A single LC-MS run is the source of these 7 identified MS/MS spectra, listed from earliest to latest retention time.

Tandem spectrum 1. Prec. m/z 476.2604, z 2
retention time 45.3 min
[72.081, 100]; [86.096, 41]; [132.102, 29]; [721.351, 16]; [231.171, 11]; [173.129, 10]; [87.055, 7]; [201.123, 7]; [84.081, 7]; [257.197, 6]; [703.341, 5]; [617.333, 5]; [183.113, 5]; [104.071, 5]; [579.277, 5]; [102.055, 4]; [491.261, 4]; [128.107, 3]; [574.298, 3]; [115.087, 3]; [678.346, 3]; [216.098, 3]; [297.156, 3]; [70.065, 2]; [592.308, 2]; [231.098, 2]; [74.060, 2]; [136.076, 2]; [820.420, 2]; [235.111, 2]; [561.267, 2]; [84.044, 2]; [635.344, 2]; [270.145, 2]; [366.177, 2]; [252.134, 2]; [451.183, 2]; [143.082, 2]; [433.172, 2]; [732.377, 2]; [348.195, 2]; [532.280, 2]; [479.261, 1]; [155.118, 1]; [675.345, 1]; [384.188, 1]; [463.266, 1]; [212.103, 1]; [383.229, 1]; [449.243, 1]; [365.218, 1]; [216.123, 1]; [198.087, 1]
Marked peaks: 72.081 V immonium, 74.060 T immonium, 84.044 E-18 immonium, 84.081 K-17 immonium, 86.096 L/I immonium, 102.055 E immonium, 115.087 a2, 132.102 y1, 136.076 Y immonium, 143.082 b2, 231.098 internal-TE, 231.171 y2, 451.183 internal-GYTE, 463.266 a5, 491.261 b5, 574.298 b6-18, 592.308 b6, 703.341 b7-18, 721.351 b7, 820.420 b8
ID: AAKGYTEVL (0.98)

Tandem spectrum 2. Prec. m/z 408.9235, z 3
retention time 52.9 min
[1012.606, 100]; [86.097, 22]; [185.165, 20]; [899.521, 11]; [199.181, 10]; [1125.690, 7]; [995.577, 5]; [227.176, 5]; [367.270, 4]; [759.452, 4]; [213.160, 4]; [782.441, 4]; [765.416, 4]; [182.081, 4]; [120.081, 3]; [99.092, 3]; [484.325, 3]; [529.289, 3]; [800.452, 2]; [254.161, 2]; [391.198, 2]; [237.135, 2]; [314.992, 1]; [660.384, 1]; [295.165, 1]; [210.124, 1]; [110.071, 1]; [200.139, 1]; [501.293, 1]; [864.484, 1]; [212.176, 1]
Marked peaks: 86.097 L/I immonium, 120.081 F immonium, 185.165 a2, 213.160 b2, 254.161 internal-PR, 484.325 y4, 529.289 internal-PRFQ, 759.452 y6, 782.441 internal-PRFQPR, 995.577 y8-17, 1012.606 y8, 1125.690 y9
ID: VLPRFQPRVL (0.90)

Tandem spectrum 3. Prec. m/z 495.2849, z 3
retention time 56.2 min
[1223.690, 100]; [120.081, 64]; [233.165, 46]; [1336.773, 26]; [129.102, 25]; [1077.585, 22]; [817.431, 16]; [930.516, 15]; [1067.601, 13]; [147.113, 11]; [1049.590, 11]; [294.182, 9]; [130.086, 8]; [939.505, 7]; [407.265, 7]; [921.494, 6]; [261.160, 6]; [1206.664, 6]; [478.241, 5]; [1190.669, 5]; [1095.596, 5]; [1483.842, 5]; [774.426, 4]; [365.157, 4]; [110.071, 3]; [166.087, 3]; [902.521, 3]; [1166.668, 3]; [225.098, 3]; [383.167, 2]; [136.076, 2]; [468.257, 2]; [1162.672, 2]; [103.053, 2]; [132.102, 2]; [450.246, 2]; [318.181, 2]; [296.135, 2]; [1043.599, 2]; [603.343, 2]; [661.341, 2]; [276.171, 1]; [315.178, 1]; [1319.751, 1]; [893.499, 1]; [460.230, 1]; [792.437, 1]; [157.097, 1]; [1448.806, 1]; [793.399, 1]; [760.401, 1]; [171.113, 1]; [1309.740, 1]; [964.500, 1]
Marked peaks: 120.081 F immonium, 129.102 y1-18, 130.086 y1-17, 147.113 y1, 157.097 internal-GV, 171.113 internal-IG, 233.165 a2, 261.160 b2, 276.171 y2-18, 294.182 y2, 318.181 b3, 407.265 y3, 603.343 y10-18^2+, 774.426 y6-18, 792.437 y6, 921.494 y7-18, 939.505 y7, 1049.590 y8-18, 1067.601 y8, 1077.585 b9, 1162.672 a10, 1166.668 y9, 1190.669 b10, 1206.664 y10-17, 1223.690 y10, 1336.773 y11, 1483.842 precursor
ID: FIGVKFRNDLFK (0.99)

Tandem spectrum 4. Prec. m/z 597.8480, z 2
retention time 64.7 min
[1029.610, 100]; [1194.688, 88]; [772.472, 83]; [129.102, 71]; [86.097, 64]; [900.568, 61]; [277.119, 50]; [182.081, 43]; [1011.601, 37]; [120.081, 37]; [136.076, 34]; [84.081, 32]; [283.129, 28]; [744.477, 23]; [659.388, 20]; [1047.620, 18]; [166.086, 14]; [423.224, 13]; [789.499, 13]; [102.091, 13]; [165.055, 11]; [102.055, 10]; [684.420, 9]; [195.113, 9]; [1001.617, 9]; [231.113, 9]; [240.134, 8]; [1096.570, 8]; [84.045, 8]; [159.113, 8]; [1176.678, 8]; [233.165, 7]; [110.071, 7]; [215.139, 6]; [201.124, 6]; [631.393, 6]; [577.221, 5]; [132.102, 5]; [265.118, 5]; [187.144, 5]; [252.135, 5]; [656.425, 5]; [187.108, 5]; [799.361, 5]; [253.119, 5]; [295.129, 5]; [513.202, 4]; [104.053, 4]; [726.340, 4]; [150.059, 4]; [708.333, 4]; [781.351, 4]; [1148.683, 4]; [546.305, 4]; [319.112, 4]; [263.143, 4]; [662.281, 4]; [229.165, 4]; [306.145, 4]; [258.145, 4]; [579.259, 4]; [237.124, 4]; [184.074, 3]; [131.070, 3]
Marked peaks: 84.045 E-18 immonium, 84.081 K-17 immonium, 86.097 L/I immonium, 102.055 E immonium, 120.081 F immonium, 166.086 y1, 233.165 a2, 240.134 internal-KE-18, 258.145 internal-KE, 277.119 y2-18, 295.129 y2, 423.224 y3, 546.305 b4, 631.393 a5, 659.388 b5, 744.477 a6, 772.472 b6, 900.568 b7, 1001.617 a8, 1011.601 b8-18, 1029.610 b8, 1047.620 y8, 1194.688 precursor
ID: FLRELIKEF (0.99)

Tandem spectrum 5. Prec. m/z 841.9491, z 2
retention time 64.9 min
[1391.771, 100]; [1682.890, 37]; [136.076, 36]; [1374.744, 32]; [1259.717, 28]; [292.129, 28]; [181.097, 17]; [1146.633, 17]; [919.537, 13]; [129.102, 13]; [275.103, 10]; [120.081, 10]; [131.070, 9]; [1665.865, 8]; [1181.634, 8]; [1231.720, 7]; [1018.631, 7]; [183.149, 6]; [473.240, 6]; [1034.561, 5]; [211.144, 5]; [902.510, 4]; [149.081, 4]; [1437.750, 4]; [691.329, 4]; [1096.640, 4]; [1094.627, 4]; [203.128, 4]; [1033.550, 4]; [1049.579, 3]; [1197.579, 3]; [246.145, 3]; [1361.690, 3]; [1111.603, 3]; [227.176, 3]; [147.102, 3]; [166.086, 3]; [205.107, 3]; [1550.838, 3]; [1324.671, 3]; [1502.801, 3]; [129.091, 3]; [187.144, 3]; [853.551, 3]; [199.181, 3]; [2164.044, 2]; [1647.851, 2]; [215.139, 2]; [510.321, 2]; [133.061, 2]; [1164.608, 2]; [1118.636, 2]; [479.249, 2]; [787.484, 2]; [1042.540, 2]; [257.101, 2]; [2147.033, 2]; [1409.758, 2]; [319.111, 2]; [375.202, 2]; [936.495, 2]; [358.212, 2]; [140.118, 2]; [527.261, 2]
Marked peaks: 120.081 F immonium, 133.061 y1, 136.076 Y immonium, 183.149 internal-PL-28, 199.181 internal-II-28, 211.144 internal-PL, 227.176 internal-II, 246.145 y2, 275.103 b2-17, 292.129 b2, 358.212 internal-PLF, 473.240 internal-PLFD, 902.510 y7-17, 919.537 y7, 1034.561 y8, 1164.608 y9-17, 1181.634 y9, 1324.671 b10, 1374.744 y11-17, 1391.771 y11, 1409.758 a11, 1437.750 b11, 1502.801 y12-17, 1550.838 b12, 1682.890 precursor
ID: YQPLFDKRFEIIN (0.99)

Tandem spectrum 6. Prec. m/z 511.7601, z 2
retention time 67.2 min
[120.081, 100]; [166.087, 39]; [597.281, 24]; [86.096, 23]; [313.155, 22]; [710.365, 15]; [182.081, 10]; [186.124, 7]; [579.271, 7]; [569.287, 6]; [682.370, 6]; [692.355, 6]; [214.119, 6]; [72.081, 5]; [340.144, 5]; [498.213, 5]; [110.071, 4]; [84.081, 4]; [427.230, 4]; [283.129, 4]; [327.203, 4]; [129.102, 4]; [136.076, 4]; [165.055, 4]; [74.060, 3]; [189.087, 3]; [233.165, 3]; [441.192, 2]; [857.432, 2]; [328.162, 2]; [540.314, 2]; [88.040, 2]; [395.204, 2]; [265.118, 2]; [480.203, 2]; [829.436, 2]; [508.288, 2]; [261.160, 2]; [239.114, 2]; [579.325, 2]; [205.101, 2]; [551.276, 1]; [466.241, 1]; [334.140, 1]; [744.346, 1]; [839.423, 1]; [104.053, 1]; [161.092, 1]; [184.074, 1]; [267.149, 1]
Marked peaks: 72.081 V immonium, 74.060 T immonium, 86.096 L/I immonium, 104.053 M immonium, 110.071 H immonium, 120.081 F immonium, 166.087 y1, 233.165 internal-IF-28, 239.114 internal-HT, 261.160 internal-IF, 313.155 y2, 340.144 b3, 395.204 internal-HTGV, 441.192 b4, 480.203 b5-18, 498.213 b5, 569.287 a6, 579.271 b6-18, 597.281 b6, 682.370 a7, 692.355 b7-18, 710.365 b7, 829.436 a8, 839.423 b8-18, 857.432 b8
ID: MAHTGVIFF (0.99)

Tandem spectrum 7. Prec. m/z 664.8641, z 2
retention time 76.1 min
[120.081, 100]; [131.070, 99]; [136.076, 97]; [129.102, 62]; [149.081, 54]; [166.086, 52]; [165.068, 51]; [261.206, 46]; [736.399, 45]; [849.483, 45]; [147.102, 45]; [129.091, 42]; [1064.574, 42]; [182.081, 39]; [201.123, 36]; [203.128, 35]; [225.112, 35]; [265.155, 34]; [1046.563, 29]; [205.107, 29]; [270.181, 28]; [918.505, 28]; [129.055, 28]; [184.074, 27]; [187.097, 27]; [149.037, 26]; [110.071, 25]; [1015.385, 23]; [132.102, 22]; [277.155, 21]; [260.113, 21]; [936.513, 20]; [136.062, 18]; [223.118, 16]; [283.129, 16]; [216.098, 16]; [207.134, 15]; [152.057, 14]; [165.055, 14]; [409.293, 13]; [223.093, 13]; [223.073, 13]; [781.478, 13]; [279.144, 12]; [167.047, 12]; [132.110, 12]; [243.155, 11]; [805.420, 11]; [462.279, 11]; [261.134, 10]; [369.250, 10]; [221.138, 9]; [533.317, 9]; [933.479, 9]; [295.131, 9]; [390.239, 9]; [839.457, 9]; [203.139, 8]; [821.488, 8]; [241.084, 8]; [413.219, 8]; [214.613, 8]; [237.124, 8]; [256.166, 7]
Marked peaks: 110.071 H immonium, 120.081 F immonium, 166.086 y1, 265.155 y2, 736.399 b7, 821.488 a8, 849.483 b8, 918.505 b9-18, 936.513 b9, 1046.563 b10-18, 1064.574 b10
ID: LIHGLSDLSQVF (0.90)

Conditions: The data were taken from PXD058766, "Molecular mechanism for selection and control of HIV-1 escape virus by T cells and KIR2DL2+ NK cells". Organisms in this study: Homo sapiens and Human immunodeficiency virus 1. Sample conditions: strain: CD4.221-C*12:02; material: B lymphoblastoid cells; treatment: HIV-1 NL4-3 PolV472A infection; genotype: virus Pol V472A mutant; time: 3 days post infection; extract: HLA class I peptides (W6/32 immunoprecipitation); fraction: even fraction pool. The peptides went into the measurement without being digested by a protease. Spectrometer: Q Exactive HF.